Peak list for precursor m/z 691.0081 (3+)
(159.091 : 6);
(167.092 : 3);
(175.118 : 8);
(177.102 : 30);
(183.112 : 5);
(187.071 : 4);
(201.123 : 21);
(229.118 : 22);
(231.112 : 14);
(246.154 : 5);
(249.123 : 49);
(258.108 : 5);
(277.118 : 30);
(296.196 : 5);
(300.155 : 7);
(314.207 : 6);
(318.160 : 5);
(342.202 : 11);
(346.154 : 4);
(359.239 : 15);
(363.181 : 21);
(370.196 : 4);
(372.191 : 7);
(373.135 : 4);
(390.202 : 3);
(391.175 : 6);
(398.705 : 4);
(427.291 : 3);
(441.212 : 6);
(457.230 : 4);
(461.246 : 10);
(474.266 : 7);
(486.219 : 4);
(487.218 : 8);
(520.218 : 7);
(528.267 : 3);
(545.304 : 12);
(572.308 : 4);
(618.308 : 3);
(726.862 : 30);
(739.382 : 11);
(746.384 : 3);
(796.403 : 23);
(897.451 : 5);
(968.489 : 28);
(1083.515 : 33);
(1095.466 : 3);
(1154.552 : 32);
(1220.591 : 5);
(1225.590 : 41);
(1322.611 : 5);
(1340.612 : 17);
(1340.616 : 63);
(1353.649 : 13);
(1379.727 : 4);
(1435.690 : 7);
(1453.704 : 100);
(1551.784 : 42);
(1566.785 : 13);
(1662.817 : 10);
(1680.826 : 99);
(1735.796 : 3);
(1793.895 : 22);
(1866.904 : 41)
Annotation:
175.118: y1 +R
246.154: y2 +A
359.239: y3 +I
474.266: y4 +D
545.304: y5 +A
739.382: y6 +H[Carbamidomethyl]
370.196: y6²⁺
796.403: y7 +G
398.705: y7²⁺
897.451: y8 +T
968.489: y9 +A
1083.515: y10 +D
1154.552: y11 +A
1225.590: y12 +A
1340.616: y13 +D
1453.704: y14 +I
1566.785: y15 +L
277.118: b2 +EF
390.202: b3 +L
618.308: b5 +DL
1322.611: y13-H2O
1435.690: y14-H2O
372.191: b3-H2O
487.218: b4-H2O
249.123: a2
187.071: int DA
201.123: int LD-CO
229.118: int LD
258.108: int DAA
300.155: int IDA
342.202: int LDL
373.135: int DAAD
457.230: int DLID
Best candidate: EFLDLIDAADATGH[Carbamidomethyl]ADIAR
How sure: 90%
Elemental formula: C89H139N25O32; Calculated mass: 2070.0018 Da; Mass error: +0.3 ppm; Intensity explained: 58%; Observed mass: 2070.002 Da

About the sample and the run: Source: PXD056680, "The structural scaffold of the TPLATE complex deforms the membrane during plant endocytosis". The specimen is from Arabidopsis thaliana. Digest: trypsin. Fragmentation technique: HCD.